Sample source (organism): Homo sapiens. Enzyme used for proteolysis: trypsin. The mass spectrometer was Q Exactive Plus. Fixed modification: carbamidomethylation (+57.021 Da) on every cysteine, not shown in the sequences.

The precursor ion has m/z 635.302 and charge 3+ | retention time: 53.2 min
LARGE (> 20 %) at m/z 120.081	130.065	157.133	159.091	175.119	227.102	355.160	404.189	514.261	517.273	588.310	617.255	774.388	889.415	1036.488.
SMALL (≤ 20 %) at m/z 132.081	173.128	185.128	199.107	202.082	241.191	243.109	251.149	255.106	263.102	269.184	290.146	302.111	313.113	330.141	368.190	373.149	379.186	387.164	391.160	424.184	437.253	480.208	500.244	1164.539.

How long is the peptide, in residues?
Residues: 16.

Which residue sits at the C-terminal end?
Arginine [R].

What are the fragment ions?
immonium F 120.081
a2 157.133
immonium W 159.091
y1 175.119
b2 185.128
internal PE-CO 199.107
internal SN 202.082
internal PE 227.102
internal NQ 243.109
internal FD 263.102
y2 290.146
internal DW 302.111
internal SNQ 330.141
internal QPE 355.160
b4-H2O 368.190
internal DWA 373.149
y6-NH3++ 379.186
y3-NH3 387.164
internal QFD 391.160
y3 404.189
y4-NH3 500.244
b5 514.261
y4 517.273
y5 588.310
internal PEQFD 617.255
y6 774.388
y7 889.415
y8 1036.488
y9 1164.539

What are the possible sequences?
LASNQPEQFDWAINDR
P(correct): 99%
Lower-ranked matches: -